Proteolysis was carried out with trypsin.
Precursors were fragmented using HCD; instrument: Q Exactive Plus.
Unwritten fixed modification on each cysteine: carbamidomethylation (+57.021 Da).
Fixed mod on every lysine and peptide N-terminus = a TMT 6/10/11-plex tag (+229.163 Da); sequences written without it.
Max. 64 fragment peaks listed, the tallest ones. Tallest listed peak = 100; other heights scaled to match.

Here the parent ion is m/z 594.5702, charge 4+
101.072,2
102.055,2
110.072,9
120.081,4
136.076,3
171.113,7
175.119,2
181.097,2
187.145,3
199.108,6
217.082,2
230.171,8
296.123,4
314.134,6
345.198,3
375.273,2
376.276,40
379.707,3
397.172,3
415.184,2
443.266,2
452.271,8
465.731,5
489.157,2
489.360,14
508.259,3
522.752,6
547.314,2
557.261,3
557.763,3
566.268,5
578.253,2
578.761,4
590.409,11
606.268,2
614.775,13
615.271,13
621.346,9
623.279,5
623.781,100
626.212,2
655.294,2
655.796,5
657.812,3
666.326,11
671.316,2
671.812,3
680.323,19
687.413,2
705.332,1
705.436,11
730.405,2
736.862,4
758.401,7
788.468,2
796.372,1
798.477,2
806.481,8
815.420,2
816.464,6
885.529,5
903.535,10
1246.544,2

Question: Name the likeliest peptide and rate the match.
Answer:
- DYLHGDNSDIIPTDTIK [99%]

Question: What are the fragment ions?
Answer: immonium H 110.072; immonium Y 136.076; internal PT-CO 171.113; internal PT-H2O 181.097; internal PT 199.108; internal TD 217.082; tag ion 230.171; internal PTD-H2O 296.123; internal PTD 314.134; b1 345.198; y1 376.276; b4++ 379.707; internal PTDT 415.184; y6-H2O++ 443.266; y6++ 452.271; b6++ 465.731; y2 489.360; b2 508.259; b7++ 522.752; b8-H2O++ 557.261; b8-H2O++ isotope 557.763; b8++ 566.268; y3 590.409; b9-H2O++ 614.775; b9-NH3++ 615.271; b3 621.346; b9++ 623.781; b10-H2O++ 671.316; b10-NH3++ 671.812; b10++ 680.323; y4 705.436; a4 730.405; b11++ 736.862; b4 758.401; y5-H2O 788.468; y5 806.481; b5 815.420; y6-H2O 885.529; y6 903.535; b9 1246.544

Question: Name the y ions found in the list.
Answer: y1, y2, y3, y4, y5 and y6.